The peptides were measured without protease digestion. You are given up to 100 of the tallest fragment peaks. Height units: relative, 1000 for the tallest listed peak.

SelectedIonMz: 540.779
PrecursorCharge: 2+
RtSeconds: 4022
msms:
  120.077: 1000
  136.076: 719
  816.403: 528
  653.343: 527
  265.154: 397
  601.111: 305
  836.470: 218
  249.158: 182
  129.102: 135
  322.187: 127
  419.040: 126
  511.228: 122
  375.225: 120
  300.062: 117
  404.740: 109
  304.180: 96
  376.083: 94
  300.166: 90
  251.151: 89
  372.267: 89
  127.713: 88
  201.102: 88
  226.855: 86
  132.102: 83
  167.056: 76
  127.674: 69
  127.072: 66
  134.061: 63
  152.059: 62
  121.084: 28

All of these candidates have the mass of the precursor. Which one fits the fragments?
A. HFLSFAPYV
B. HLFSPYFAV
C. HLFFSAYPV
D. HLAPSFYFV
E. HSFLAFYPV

D fits best.

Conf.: fairly confident
Fragment assignments: 265.154 y2 | 251.151 b2 | 322.187 b3 | 653.343 b6 | 816.403 b7 | 304.180 b3-H2O | 136.076 imm(Y)